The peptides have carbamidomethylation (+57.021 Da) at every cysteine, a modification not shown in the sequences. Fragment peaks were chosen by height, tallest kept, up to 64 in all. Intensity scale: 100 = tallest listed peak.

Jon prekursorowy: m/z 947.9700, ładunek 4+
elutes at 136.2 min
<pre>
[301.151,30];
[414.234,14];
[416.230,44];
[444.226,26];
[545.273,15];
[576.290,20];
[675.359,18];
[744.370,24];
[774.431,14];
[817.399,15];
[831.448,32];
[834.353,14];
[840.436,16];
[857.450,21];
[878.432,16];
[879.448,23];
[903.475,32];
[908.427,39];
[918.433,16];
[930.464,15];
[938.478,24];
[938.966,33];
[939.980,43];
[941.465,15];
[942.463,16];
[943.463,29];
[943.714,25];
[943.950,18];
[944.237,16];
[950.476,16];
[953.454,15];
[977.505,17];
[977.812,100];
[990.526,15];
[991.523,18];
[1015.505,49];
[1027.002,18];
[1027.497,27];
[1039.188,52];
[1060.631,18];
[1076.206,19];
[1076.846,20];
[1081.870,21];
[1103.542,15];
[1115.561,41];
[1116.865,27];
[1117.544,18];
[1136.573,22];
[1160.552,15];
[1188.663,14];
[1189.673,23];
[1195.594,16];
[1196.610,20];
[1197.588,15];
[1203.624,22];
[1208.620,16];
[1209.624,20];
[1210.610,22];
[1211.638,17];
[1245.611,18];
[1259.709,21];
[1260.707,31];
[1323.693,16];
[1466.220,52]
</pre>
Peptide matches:
- ISGWTQALPDMVVSHLFGKEEMQSNVEVVHTYR at M+1 [very likely, 90%]
Calculated mass: 3786.8498 Da
Bonds covered: 13 of 32
Neutral mass: 3787.851 Da (M+1 peak)
Fragment annotation: 301.15 = TQA internal, 414.23 = TQAL internal, 416.23 = a4, 444.23 = b4, 545.27 = b5, 576.29 = y4, 675.36 = y5, 744.37 = b7, 774.43 = y6, 840.44 = b8-NH3, 857.45 = b8, 903.48 = y7, 943.46 = p-NH3++++, 943.71 = p-NH3++++ M+1, 953.45 = y16++, 977.81 = y25+++, 1015.51 = y26+++, 1027.00 = y17++, 1027.50 = y17++ M+1, 1039.19 = y27+++, 1081.87 = y28+++, 1115.56 = y29+++, 1195.59 = y20++, 1203.62 = y10, 1466.22 = y25++

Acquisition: The sample derives from Homo sapiens. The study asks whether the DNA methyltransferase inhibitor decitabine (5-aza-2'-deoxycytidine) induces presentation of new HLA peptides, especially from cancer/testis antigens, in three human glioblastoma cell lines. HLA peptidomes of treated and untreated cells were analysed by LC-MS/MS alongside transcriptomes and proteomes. Conditions of this sample: material: glioblastoma cell line cells. The spectra were recorded with HCD fragmentation.